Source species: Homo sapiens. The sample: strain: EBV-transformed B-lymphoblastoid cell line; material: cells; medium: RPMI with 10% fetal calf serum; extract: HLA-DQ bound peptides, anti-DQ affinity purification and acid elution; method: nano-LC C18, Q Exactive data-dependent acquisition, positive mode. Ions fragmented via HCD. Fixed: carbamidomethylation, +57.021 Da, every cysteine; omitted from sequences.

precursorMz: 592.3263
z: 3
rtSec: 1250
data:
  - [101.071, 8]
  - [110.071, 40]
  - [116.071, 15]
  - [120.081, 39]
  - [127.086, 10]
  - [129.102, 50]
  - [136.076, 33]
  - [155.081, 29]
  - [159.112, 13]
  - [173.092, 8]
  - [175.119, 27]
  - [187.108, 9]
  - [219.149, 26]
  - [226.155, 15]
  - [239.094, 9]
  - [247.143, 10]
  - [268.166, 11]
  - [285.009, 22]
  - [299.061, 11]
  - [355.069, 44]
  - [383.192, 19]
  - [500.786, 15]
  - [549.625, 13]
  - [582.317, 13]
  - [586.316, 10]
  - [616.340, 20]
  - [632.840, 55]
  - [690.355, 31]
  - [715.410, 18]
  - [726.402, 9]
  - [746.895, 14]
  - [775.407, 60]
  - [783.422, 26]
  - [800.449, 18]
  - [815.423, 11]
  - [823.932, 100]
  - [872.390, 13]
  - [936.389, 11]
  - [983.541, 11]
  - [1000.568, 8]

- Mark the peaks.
  175.119 is y1, 800.449 is y9, 1000.568 is y11, 500.786 is y11^2, 582.317 is y12^2, 632.840 is y13^2, 690.355 is y14^2, 746.895 is y15^2, 823.932 is y17^2, 549.625 is y17^3, 226.155 is b2, 726.402 is y8-NH3, 783.422 is y9-NH3, 983.541 is y11-NH3, 815.423 is y17-NH3^2, 247.143 is b5-H2O^2, 586.316 is prec-H2O^3, 127.086 is int(PG-CO), 155.081 is int(PG), 268.166 is int(PGL), 383.192 is int(PGLD), 136.076 is imm Y

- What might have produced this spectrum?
  KPGLDTYSLGGGGAARVR (prob. 0.99)